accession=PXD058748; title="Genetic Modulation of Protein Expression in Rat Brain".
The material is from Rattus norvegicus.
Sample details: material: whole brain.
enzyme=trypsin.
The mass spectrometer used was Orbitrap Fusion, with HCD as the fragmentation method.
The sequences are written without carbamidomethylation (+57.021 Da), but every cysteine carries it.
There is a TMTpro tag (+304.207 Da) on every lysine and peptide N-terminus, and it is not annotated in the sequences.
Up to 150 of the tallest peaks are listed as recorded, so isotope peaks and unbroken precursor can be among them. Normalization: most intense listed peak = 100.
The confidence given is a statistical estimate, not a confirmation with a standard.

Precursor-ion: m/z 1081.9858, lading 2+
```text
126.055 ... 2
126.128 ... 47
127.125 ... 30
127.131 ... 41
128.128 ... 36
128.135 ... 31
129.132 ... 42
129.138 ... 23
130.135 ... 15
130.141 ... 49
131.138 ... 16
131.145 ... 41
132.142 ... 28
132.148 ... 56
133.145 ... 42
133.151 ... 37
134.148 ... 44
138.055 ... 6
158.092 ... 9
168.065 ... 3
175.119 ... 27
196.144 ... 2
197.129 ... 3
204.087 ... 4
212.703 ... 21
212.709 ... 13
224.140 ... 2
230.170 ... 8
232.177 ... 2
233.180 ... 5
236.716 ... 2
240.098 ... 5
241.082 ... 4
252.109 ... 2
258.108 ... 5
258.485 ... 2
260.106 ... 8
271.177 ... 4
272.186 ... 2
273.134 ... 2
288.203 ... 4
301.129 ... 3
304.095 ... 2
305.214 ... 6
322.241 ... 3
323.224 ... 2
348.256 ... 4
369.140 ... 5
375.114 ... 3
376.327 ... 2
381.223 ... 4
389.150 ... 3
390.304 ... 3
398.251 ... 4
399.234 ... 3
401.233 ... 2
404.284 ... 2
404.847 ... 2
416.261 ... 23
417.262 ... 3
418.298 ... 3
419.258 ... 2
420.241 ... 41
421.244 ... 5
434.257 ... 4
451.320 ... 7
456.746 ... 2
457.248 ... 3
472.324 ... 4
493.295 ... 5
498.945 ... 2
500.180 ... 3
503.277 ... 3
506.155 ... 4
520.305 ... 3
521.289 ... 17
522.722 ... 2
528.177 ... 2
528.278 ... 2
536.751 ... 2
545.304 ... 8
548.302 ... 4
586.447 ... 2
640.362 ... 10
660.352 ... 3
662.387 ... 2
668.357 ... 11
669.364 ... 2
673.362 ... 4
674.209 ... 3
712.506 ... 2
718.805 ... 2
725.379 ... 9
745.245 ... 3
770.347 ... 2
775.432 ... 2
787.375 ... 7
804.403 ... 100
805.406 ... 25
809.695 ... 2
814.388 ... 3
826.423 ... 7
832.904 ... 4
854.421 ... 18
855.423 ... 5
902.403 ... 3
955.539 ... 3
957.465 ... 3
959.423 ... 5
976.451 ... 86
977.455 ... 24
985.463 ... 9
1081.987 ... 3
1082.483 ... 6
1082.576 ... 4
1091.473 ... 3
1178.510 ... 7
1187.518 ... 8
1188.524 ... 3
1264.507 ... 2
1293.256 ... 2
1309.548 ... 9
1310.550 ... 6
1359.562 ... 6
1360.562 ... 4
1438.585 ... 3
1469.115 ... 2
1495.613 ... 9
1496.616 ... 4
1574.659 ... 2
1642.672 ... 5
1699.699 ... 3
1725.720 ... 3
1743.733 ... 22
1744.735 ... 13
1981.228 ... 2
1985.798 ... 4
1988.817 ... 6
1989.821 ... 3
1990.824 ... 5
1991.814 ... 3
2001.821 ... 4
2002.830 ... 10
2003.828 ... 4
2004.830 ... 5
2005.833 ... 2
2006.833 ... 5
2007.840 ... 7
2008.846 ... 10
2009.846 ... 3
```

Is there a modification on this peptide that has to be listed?
No modification to report.

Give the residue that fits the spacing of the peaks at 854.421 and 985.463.
The spacing comes out at 131.042. That corresponds to methionine (M), residue mass 131.040.

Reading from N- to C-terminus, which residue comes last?
R = arginine.

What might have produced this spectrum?
DTFGEMSDGDMQEQLR [0.99]

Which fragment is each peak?
804.403 y6+
976.451 y8+
132.148 reporter
130.141 reporter
126.128 reporter
134.148 reporter
133.145 reporter
129.132 reporter
131.145 reporter
420.241 b1+
127.131 reporter
133.151 reporter
128.128 reporter
128.135 reporter
127.125 reporter
132.142 reporter
175.119 y1+
805.406 y6+ M+1
977.455 y8+ M+1
416.261 y3+
129.138 reporter
1743.733 y15+
854.421 b5+
521.289 b2+
131.138 reporter
130.135 reporter
1744.735 y15+ M+1
668.357 b3+
640.362 a3+
985.463 b6+
1495.613 y13+
1309.548 y11+
158.092 y1-NH3+
725.379 b4+
260.106 int. MQ
1187.518 b8+
545.304 y4+
787.375 y6-NH3+
1178.510 y10+
826.423 a5+
1082.483 precursor++ M+1
1359.562 b10+
305.214 tag ion
1310.550 y11+ M+1
1642.672 y14+
855.423 b5+ M+1
258.108 int. QE
240.098 int. QE-H2O
421.244 b1+ M+1
959.423 y8-NH3+
493.295 a2+
398.251 y3-H2O+
673.362 y5+
288.203 y2+
271.177 y2-NH3+
1360.562 b10+ M+1
1496.616 y13+ M+1
1725.720 y15-H2O+
503.277 b2-H2O+
1081.987 precursor++
1091.473 y9+
902.403 y7-NH3+
389.150 int. MQE
399.234 y3-NH3+
1188.524 b8+ M+1
957.465 a6+
1438.585 y12+
375.114 int. SDGD
417.262 y3+ M+1
528.278 y4-NH3+
669.364 b3+ M+1
304.095 int. GDM

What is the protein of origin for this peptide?
Matrix remodeling associated 7 (Mxra7, A0A8I6GB26), residues 154 to 169.